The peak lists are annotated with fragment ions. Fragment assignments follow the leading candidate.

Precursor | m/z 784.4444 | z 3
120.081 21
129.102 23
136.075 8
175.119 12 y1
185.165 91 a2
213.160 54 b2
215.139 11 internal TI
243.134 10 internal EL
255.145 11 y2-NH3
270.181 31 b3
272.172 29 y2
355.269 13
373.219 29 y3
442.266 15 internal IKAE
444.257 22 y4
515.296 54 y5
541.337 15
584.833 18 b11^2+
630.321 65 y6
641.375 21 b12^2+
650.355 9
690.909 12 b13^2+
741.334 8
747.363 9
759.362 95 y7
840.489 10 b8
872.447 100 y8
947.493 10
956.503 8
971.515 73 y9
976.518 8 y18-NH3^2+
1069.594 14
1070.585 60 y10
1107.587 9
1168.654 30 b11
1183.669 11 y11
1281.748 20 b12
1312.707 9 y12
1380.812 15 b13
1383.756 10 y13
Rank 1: VLGLQDTIKAELVVIEDAATPR (99%)
PTMs: none
Monoisotopic mass: 2350.3108 Da
Share of listed intensity explained: 86%
Cleavages seen: 16 of 21
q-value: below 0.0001
From protein: Paralemmin-1 (Palm, Q9Z0P4)
Position in protein: 316-337
Protein's organism: Mus musculus
Precursor neutral mass: 2350.311 Da
Residues whose order the peaks leave open: V1-L2, L4-I8

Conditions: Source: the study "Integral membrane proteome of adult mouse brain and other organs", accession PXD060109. Organism: Mus musculus. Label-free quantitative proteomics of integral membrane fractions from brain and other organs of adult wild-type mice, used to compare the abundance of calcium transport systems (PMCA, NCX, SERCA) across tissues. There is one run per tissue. Experimental condition: genotype: wild type; material: forebrain; extract: integral membrane fraction (carbonate-extracted); time: adult. Digestion protease: trypsin.